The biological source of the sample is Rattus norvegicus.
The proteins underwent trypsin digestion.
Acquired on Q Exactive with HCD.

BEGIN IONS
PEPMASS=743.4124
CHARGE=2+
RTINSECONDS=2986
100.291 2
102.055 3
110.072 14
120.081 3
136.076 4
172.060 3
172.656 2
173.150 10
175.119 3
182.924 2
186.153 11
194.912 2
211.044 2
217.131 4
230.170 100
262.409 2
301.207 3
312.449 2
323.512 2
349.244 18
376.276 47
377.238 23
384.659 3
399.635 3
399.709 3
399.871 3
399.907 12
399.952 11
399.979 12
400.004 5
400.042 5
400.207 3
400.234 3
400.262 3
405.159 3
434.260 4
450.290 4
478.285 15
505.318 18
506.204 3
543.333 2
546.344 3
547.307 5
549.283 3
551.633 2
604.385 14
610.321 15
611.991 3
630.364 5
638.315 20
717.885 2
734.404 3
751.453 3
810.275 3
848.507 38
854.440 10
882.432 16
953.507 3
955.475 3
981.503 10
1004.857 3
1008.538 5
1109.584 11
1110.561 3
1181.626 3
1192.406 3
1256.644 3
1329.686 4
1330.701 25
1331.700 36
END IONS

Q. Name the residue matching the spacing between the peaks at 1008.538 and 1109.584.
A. The peaks are 101.046 apart, matching threonine (T) with residue mass 101.048.

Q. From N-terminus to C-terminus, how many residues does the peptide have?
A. Residues: 8.

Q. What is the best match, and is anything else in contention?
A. [TMT6plex]-FTC[Carbamidomethyl]PFVEK[TMT6plex] 0.99

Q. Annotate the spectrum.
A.
ion	m/z
Imm-E	102.055
Imm-F	120.081
tag ion	230.170
a1	349.244
y1	376.276
b1	377.238
int C[Carbamidomethyl]PF	405.159
a2	450.290
b2	478.285
y2	505.318
int TC[Carbamidomethyl]PF	506.204
y3	604.385
a3	610.321
b3	638.315
precursor-18^2	734.404
y4	751.453
y5	848.507
a5	854.440
b5	882.432
a6	953.507
b6	981.503
y6	1008.538
y7	1109.584

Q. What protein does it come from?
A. Phosphatidylinositol transfer protein, membrane-associated 2 (Pitpnm2, A0A8I6AUE0), residues 99 to 106.

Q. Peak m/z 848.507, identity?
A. m/z 848.507 is labelled y5, which refers to the last 5 residues (PFVEK), charge 1+.